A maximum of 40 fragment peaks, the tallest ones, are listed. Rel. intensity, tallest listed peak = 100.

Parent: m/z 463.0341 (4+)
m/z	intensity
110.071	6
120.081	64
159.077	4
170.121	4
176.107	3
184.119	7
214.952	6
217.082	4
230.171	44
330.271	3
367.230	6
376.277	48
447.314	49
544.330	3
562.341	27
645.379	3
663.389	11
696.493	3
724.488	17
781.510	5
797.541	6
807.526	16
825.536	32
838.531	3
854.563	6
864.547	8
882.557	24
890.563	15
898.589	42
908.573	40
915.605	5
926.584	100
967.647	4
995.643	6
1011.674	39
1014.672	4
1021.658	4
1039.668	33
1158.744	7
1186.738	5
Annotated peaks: 376.277 -> y1, 447.314 -> y2, 562.341 -> y3, 663.389 -> y4, 367.230 -> b1, 184.119 -> b1++, 724.488 -> b2, 825.536 -> b3, 926.584 -> b4, 1039.668 -> b5, 1186.738 -> b6, 544.330 -> y3-H2O, 645.379 -> y4-H2O, 807.526 -> b3-H2O, 908.573 -> b4-H2O, 1021.658 -> b5-H2O, 696.493 -> a2, 797.541 -> a3, 898.589 -> a4, 1011.674 -> a5, 1158.744 -> a6, 217.082 -> TD internal, 110.071 -> H immonium, 120.081 -> F immonium, 230.171 -> whole tag
Proposed peptide: [TMT6plex]-HK[TMT6plex]TTIFTDAK[TMT6plex] (0.99)
Modifications: a TMT 6/10/11-plex tag on the N-terminus, a TMT 6/10/11-plex tag on K2 and a TMT 6/10/11-plex tag on K10; Elemental formula: C76[13C]12H144N17[15N]3O22; Theoretical neutral mass: 1848.1078 Da; Mass error: -0.3 ppm; Explained intensity: 86%; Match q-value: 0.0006; Species: Homo sapiens; Measured neutral mass: 1848.107 Da; Residues the ladder does not order: none

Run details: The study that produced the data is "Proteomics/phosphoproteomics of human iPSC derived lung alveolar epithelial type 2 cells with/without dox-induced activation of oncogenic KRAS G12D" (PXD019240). Organism: Homo sapiens. Conditions of this sample: strain: iPSC line with NKX2-1 GFP and SFTPC tdTomato reporters; material: iPSC-derived alveolar epithelial type 2 cells; genotype: doxycycline-inducible KRAS G12D in AAVS1; extract: whole proteome; tmt mix: doxycycline vs vehicle. The peptides result from digestion with trypsin. MS instrument: Q Exactive HF-X. Note that fragments of known charge are reported as if singly charged.